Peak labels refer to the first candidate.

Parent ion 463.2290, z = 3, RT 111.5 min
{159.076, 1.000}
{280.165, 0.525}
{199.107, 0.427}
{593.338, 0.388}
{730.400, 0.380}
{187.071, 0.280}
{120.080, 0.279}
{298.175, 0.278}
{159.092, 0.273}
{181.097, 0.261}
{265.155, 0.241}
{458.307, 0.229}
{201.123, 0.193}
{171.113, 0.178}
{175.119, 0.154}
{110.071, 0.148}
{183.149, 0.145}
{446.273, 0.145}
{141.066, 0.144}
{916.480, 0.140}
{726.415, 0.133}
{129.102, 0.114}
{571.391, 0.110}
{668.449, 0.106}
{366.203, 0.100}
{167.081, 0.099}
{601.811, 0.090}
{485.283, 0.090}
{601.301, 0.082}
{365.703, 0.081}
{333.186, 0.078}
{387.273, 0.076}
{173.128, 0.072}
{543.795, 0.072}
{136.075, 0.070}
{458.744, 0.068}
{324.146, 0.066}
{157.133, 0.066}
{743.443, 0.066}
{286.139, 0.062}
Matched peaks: 175.119 (y1 +R), 333.186 (y3 +SA), 446.273 (y4 +L), 593.338 (y5 +F), 730.400 (y6 +H), 365.703 (y6++), 916.480 (y7 +W), 458.744 (y7++), 543.795 (y9++ +GL), 187.071 (b2 +DA), 159.076 (a2), 171.113 (int(GL)), 173.128 (int(LS-CO)), 201.123 (int(LS)), 286.139 (int(DGL)), 324.146 (int(WH)), 110.071 (imm(H)), 120.080 (imm(F)), 159.092 (imm(W))
Putative peptide: DADGLWHFLSAR
P(correct): 0.99
Mods: none; Elemental formula: C63H90N18O18; Theoretical neutral mass: 1386.6680 Da; Precursor error: -2.1 ppm; Backbone bonds with an ion: 8 of 11; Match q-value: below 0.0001; Taxon: Rhizobium johnstonii
Probable co-eluting peptide: RLDDILKEPVPLALVR/4 at m/z 462.53, with 387.273 (y3), 458.307 (y4), 571.391 (y5), 668.449 (y6), 726.415 (b6)

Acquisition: For digestion, trypsin was used. Spectra from Orbitrap Exploris 480, fragmentation method HCD.